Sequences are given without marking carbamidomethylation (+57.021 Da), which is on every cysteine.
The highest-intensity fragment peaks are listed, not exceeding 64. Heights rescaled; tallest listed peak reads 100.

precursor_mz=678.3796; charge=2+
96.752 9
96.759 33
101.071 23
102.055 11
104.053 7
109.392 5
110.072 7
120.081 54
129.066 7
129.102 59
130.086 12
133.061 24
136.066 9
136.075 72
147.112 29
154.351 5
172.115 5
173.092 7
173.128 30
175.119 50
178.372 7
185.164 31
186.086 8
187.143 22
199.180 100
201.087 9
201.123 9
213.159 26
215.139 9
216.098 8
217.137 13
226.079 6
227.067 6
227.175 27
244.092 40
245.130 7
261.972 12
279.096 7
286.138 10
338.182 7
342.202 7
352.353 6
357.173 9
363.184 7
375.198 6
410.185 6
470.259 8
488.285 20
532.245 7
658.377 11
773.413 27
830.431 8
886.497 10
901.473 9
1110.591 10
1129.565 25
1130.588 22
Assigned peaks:
101.071 → immonium Q
102.055 → immonium E
175.119 → y1
199.180 → a2
227.175 → b2
286.138 → int(IDG)
342.202 → b3
357.173 → int(IDQ)
375.198 → y3
470.259 → b4
488.285 → y4
773.413 → y7
886.497 → y8
Putative peptide: LIDQIDGIIAER
ID confidence: confident
Modified residues: none
Elemental formula: C59H102N16O20
Theoretical neutral mass: 1354.7456 Da
Share of listed intensity explained: 30%
Bonds covered: 7 of 11
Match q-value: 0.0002
Order not shown by the fragments: D6-I8, A10-E11

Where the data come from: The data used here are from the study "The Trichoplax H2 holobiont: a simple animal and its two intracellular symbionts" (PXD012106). Source organism: Trichoplax sp. H2. Recorded for this sample: material: whole animals. The protease used was trypsin. Setup: Q Exactive, HCD.